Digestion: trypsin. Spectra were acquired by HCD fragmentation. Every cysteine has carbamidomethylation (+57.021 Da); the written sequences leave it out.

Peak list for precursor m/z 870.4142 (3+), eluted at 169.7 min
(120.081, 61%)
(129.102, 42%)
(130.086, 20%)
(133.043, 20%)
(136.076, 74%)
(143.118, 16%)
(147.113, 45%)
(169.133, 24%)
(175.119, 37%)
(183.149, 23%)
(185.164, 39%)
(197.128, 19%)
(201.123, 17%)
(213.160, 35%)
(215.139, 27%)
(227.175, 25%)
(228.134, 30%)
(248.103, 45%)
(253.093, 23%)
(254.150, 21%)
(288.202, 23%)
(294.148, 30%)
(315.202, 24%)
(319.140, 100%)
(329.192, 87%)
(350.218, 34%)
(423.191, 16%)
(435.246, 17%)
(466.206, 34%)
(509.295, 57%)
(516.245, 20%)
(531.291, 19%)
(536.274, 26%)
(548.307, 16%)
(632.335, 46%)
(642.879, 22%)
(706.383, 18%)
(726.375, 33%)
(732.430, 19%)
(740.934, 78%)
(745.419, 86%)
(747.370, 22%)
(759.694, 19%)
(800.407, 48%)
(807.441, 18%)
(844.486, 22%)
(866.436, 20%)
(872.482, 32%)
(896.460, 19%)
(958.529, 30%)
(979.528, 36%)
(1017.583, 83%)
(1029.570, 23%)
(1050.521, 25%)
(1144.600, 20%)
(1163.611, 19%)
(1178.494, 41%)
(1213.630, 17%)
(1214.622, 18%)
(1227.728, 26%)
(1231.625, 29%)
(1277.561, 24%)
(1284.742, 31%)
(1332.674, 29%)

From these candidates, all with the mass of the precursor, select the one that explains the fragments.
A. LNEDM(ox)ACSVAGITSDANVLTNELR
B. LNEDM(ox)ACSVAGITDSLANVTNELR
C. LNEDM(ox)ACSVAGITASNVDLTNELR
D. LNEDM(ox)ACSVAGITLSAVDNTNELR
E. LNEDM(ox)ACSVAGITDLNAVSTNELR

Chosen: A (LNEDM(ox)ACSVAGITSDANVLTNELR). Matching b and y ions: 12 for A, 9 for B, 9 for C, 8 for D and 8 for E.

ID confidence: secure
Ions assigned:
y(1): 175.119
y(2): 288.202
y(4): 531.291
y(5): 632.335
y(6): 745.419
y(7): 844.486
y(8): 958.529
y(9): 1029.570
y(10): 1144.600
y(11): 1231.625
y(12): 1332.674
b(2): 228.134
imm(C(cam)): 133.043